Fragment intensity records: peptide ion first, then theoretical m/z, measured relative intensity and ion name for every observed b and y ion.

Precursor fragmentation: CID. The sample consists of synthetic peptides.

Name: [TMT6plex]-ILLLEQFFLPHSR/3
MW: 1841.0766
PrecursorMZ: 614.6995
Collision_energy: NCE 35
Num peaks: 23
248.6350 8 y4^2
262.1510 4 y2
305.1770 3 y5^2
343.2543 6 b1
378.7112 5 y6^2
399.2099 5 y3
452.2454 9 y7^2
456.3383 22 b2
496.2627 100 y4
516.2747 5 y8^2
569.4224 26 b3
580.7960 4 y9^2
682.5065 36 b4
756.4152 43 y6
790.9738 4 b11^2
811.5491 20 b5
834.4897 3 b12^2
903.4835 19 y7
939.6076 37 b6
1031.5421 3 y8
1086.6760 12 b7
1233.7445 5 b8
1346.8285 3 b9

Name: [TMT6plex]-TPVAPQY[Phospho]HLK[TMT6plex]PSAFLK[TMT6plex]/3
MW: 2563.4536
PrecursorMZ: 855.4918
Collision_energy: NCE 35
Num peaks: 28
331.2179 6 b1
376.2757 4 y1
489.3598 3 y2
527.3391 7 b3
598.3762 6 b4
602.2917 2 b8^2
624.9077 7 y7^2
636.4282 3 y3
658.8337 1 b9^2
681.4497 5 y8^2
707.4653 3 y4
749.9791 4 y9^2
794.4974 3 y5
823.4875 100 b6
837.4626 28 b10^2
871.4940 2 y10^2
891.5501 30 y6
935.5233 5 y11^2
984.0496 18 y12^2
1019.5682 10 y13^2
1038.5579 2 b14^2
1066.5172 1 b7
1069.1024 14 y14^2
1095.0999 4 b15^2
1117.6288 27 y15^2
1203.5760 4 b8
1248.8080 2 y7
1316.6602 1 b9

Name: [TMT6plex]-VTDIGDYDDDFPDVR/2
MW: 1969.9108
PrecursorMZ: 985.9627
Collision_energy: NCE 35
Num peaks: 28
274.1874 4 y2
329.2386 5 b1
389.2143 2 y3
430.2863 5 b2
486.2671 4 y4
545.3132 55 b3
633.3355 84 y5
657.2676 1 y11^2
658.3973 12 b4
713.8097 1 y12^2
715.4188 5 b5
748.3624 28 y6
821.8470 2 y14^2
830.4457 62 b6
863.3893 26 y7
993.5090 3 b7
1108.5360 35 b8
1141.4796 36 y9
1223.5630 37 b9
1256.5066 4 y10
1313.5281 13 y11
1338.5898 100 b10
1426.6121 28 y12
1485.6583 13 b11
1541.6390 3 y13
1642.6868 9 y14
1697.7380 57 b13
1796.8064 4 b14

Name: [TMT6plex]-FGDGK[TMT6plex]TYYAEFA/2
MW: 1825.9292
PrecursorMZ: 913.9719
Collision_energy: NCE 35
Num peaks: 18
377.2386 2 b1
434.2601 2 b2
532.8107 4 b6^2
549.2870 35 b3
600.2664 5 y5
614.3423 13 b7^2
695.8740 27 b8^2
731.3926 31 b9^2
795.9139 100 b10^2
864.3774 1 y7
869.4481 40 b11^2
963.5664 3 b5
1064.6140 1 b6
1227.6774 2 b7
1278.6567 31 y9
1390.7407 1 b8
1450.7052 3 y11
1461.7778 1 b9

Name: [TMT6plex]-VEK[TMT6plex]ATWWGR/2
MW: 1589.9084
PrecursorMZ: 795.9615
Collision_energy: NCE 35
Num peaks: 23
232.1404 3 y2
302.6532 2 y4^2
329.2386 19 b1
418.2197 13 y3
443.7917 4 b4^2
458.2812 36 b2
494.3156 10 b5^2
567.3245 100 y7^2
587.3552 52 b6^2
604.2991 19 y4
631.8458 29 y8^2
680.3949 43 b7^2
705.3467 19 y5
708.9056 66 b8^2
776.3839 17 y6
815.5391 12 b3
886.5762 15 b4
987.6239 17 b5
1133.6417 39 y7
1173.7032 19 b6
1262.6843 42 y8
1359.7825 10 b7
1416.8040 40 b8

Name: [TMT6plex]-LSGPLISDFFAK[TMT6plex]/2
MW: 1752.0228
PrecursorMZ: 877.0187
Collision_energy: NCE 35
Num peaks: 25
343.2543 19 b1
376.2757 19 y1
430.2863 20 b2
447.3128 18 y2
487.3078 17 b3
584.3605 4 b4
585.3420 1 y8^2
594.3813 15 y3
633.8684 1 y9^2
697.4446 37 b5
705.8951 1 y11^2
741.4497 100 y4
810.5287 47 b6
856.4766 14 y5
897.5607 9 b7
943.5087 67 y6
1012.5876 82 b8
1056.5928 19 y7
1159.6560 11 b9
1169.6768 3 y8
1266.7295 30 y9
1306.7245 16 b10
1323.7510 29 y10
1377.7616 17 b11
1410.7831 47 y11

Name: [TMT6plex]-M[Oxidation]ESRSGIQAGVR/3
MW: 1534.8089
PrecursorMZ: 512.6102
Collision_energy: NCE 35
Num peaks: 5
506.2482 14 b2
515.7913 100 y10^2
631.8217 14 b10^2
681.3559 29 b11^2
787.4421 14 y8

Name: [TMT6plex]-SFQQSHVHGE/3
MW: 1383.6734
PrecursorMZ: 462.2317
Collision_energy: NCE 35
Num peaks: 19
148.0604 9 y1
205.0819 47 y2
289.6377 9 y5^2
317.2022 18 b1
333.1537 12 y6^2
342.1408 29 y3
397.1830 9 y7^2
441.2092 32 y4
472.7430 24 b6^2
522.2772 29 b7^2
578.2681 38 y5
590.8067 100 b8^2
592.3292 47 b3
619.3174 50 b9^2
665.3002 38 y6
720.3878 12 b4
793.3588 6 y7
807.4199 9 b5
1043.5471 6 b7